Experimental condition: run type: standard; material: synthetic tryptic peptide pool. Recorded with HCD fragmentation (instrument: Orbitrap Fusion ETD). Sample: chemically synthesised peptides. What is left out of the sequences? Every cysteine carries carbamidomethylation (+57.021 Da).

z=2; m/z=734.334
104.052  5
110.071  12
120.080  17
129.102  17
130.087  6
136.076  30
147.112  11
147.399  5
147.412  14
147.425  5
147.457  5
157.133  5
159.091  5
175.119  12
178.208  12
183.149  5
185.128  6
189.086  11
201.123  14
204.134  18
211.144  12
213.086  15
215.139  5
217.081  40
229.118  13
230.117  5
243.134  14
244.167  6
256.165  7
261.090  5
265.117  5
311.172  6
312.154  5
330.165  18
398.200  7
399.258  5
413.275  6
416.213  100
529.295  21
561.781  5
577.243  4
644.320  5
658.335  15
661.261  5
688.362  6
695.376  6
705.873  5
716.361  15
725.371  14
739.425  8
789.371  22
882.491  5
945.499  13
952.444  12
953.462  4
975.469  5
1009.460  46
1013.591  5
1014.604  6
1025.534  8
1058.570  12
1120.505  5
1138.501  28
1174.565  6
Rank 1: TDIEGYMELPDGK (99%)
Modifications: none
Elemental formula: C63H98N14O24S
Cleavages seen: 10 of 12
Peptide ends: one end was not made by the enzyme
Fragment assignments: 104.052 is imm M; 129.102 is y1-H2O; 130.087 is y1-NH3; 136.076 is imm Y; 147.112 is y1; 183.149 is internal LP-CO; 189.086 is a2; 201.123 is internal DI-CO; 204.134 is y2; 211.144 is internal LP; 213.086 is internal PD; 215.139 is internal IE-CO; 217.081 is b2; 229.118 is internal DI; 243.134 is internal IE; 261.090 is internal ME; 312.154 is b3-H2O; 330.165 is b3; 398.200 is y4-H2O; 416.213 is y4; 529.295 is y5; 658.335 is y6; 789.371 is y7; 952.444 is y8; 953.462 is y8 13C; 1009.460 is y9; 1120.505 is y10-H2O; 1138.501 is y10